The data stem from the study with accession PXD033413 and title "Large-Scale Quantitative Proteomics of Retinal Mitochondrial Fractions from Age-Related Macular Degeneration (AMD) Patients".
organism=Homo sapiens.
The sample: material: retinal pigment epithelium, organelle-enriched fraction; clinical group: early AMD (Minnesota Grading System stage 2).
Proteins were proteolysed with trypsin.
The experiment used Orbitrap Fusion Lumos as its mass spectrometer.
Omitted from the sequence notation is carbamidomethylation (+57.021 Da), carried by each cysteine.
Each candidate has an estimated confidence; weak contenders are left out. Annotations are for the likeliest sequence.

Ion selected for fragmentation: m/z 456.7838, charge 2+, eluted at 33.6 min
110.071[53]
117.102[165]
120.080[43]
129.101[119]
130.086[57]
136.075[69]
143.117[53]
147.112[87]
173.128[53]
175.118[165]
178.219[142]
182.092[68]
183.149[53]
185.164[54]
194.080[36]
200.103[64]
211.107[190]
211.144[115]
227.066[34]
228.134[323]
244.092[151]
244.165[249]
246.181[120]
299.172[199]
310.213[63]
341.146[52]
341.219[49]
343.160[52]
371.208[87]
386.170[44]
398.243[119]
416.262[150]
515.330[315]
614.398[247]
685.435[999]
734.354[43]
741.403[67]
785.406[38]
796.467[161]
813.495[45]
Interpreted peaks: y1 +R = 175.118; y4 +AVA = 416.262; y5 +V = 515.330; y6 +V = 614.398; y7 +A = 685.435; y8 +Q = 813.495; b2 +VQ = 228.134; b3 +A = 299.172; b4 +V = 398.243; y8-NH3 = 796.467; b2-NH3 = 211.107; int QA = 200.103; int AVVA = 341.219
Possible identities: {"VQAVVAVAR": "99%"}
Modifications: none
Molecular formula: C40H73N13O11
Explained intensity: 58%
Cleavages seen: 6 of 8
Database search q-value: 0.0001
Source protein: Spectrin beta chain, non-erythrocytic 1 (SPTBN1, Q01082)